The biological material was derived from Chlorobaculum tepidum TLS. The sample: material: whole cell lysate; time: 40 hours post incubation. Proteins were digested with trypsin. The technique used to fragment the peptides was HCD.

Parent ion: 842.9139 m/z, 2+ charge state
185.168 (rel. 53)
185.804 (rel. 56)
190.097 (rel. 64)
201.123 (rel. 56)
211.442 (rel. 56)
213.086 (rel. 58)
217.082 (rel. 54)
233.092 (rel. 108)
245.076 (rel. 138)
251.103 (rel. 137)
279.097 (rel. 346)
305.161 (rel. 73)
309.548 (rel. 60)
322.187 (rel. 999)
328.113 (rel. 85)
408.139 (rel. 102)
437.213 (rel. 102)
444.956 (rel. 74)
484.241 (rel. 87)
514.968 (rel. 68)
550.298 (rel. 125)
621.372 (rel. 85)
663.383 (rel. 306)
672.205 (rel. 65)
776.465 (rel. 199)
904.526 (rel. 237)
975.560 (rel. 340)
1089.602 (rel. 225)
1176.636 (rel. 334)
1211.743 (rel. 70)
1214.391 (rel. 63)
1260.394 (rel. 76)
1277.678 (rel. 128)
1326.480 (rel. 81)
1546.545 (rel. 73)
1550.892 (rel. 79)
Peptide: YDETSNAQLLLDFR
Confidence: confident, 99%
Mods: none
Mass error: +1.7 ppm
Explained intensity: 73%
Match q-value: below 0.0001
Measured neutral mass: 1683.813 Da
Fragment assignments:
- y2, 322.187
- y3, 437.213
- y4, 550.298
- y5, 663.383
- y6, 776.465
- y7, 904.526
- y8, 975.560
- y9, 1089.602
- y10, 1176.636
- y11, 1277.678
- b2, 279.097
- b3, 408.139
- y2-NH3, 305.161
- a2, 251.103
- internal DE-CO, 217.082
- internal DE, 245.076